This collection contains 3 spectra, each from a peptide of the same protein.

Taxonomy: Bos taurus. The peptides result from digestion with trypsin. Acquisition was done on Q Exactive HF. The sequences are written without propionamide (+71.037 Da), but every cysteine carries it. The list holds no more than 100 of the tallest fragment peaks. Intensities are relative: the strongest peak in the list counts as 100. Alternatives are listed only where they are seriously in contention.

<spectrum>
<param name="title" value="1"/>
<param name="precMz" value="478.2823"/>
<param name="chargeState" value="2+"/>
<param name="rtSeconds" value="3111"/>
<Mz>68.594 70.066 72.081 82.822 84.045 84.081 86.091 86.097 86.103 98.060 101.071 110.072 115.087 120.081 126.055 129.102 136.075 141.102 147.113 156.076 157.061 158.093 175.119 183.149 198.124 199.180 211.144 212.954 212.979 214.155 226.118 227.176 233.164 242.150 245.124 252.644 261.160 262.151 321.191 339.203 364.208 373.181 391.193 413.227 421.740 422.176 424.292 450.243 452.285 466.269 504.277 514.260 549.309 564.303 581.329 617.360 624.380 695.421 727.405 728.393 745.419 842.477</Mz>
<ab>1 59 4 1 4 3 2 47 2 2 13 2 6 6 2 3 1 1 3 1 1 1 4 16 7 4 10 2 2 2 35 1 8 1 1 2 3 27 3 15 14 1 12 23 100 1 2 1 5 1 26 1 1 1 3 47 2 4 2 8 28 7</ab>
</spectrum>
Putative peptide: LPQLIESR
How sure: confident
Other contenders: nothing close
Fragment matches: 70.066 -> imm P, 84.045 -> imm E-H2O, 86.097 -> imm L/I, 101.071 -> imm Q, 158.093 -> y1-NH3, 175.119 -> y1, 183.149 -> a2, 198.124 -> internal PQ-CO, 199.180 -> internal LI-CO, 211.144 -> b2, 214.155 -> internal QL-CO, 226.118 -> internal PQ, 227.176 -> internal LI, 242.150 -> internal QL, 245.124 -> y2-NH3, 252.644 -> y4 2+, 262.151 -> y2, 321.191 -> b3-H2O, 339.203 -> b3, 364.208 -> y6-H2O 2+, 373.181 -> y3-H2O, 391.193 -> y3, 413.227 -> y7-NH3 2+, 421.740 -> y7 2+, 424.292 -> a4, 452.285 -> b4, 504.277 -> y4, 581.329 -> internal PQLIE, 617.360 -> y5, 727.405 -> y6-H2O, 728.393 -> y6-NH3, 745.419 -> y6, 842.477 -> y7

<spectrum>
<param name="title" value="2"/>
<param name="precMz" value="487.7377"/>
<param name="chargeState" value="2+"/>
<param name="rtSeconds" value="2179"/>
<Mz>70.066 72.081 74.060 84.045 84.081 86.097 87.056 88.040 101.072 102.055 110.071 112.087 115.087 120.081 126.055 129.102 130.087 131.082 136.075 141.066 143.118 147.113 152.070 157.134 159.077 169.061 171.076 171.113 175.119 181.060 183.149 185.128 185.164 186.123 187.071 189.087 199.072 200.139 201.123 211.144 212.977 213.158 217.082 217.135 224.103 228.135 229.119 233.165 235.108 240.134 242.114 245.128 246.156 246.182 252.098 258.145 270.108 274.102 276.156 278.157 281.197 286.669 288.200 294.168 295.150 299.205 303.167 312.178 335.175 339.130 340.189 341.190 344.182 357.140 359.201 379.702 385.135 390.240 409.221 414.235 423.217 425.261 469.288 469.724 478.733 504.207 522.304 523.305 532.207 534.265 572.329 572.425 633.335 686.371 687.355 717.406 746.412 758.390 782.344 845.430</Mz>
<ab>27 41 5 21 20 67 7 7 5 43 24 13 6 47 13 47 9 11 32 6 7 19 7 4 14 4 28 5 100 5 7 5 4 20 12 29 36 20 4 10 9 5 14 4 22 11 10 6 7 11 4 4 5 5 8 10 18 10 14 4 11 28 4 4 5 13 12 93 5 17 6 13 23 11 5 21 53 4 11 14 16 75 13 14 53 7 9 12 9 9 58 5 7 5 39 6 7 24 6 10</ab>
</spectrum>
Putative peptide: ESADFLHR
How sure: confident
Other contenders: nothing close
Fragment matches: 84.045 -> imm E-H2O, 86.097 -> imm L/I, 88.040 -> imm D, 102.055 -> a1, 110.071 -> imm H, 112.087 -> imm R-NH3, 120.081 -> imm F, 131.082 -> internal SA-CO, 141.066 -> internal SA-H2O, 159.077 -> internal SA, 175.119 -> y1, 187.071 -> internal AD, 189.087 -> a2, 199.072 -> b2-H2O, 217.082 -> b2, 270.108 -> b3-H2O, 274.102 -> internal SAD, 278.157 -> y4-NH3 2+, 286.669 -> y4 2+, 294.168 -> y2-H2O, 295.150 -> y2-NH3, 312.178 -> y2, 335.175 -> y5-H2O 2+, 344.182 -> y5 2+, 379.702 -> y6 2+, 385.135 -> b4-H2O, 423.217 -> y7 2+, 425.261 -> y3, 478.733 -> precursor-H2O 2+, 532.207 -> b5-H2O, 572.329 -> y4, 687.355 -> y5, 758.390 -> y6, 782.344 -> b7-H2O, 845.430 -> y7

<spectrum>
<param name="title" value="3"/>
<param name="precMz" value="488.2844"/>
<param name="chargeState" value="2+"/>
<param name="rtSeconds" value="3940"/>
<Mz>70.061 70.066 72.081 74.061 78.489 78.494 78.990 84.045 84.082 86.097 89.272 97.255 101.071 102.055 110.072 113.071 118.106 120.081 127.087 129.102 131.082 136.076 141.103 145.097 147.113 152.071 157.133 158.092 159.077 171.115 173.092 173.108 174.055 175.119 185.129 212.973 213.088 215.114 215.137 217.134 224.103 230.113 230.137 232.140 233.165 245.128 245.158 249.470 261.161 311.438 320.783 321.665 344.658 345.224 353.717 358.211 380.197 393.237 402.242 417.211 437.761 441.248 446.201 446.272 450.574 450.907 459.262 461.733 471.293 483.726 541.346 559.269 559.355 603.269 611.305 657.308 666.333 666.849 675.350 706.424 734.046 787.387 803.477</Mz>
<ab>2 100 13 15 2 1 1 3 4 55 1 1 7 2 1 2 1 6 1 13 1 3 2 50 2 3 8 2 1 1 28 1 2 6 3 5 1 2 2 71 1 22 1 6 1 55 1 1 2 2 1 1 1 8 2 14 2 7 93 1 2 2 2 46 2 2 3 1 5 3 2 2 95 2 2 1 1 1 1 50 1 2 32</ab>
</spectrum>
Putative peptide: TAPFLTLGR
How sure: confident
Other contenders: nothing close
Fragment matches: 70.066 -> imm P, 74.061 -> a1, 86.097 -> imm L/I, 120.081 -> imm F, 145.097 -> a2, 158.092 -> y1-NH3, 171.115 -> internal LG, 173.092 -> b2, 175.119 -> y1, 215.114 -> y2-NH3, 215.137 -> internal LT, 217.134 -> internal PF-CO, 232.140 -> y2, 233.165 -> internal FL-CO, 245.128 -> internal PF, 261.161 -> internal FL, 345.224 -> y3, 353.717 -> y6 2+, 358.211 -> internal PFL, 393.237 -> y7-H2O 2+, 402.242 -> y7 2+, 417.211 -> b4, 437.761 -> y8 2+, 446.272 -> y4, 459.262 -> internal PFLT, 541.346 -> y5-H2O, 559.355 -> y5, 706.424 -> y6, 803.477 -> y7

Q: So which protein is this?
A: Indoleamine 2,3-dioxygenase 2 (IDO2, E1BPE1).

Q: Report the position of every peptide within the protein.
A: TAPFLTLGR (10-18), LPQLIESR (50-57), ESADFLHR (288-295).

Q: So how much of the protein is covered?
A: Covered: 25 of 407 residues = 6%.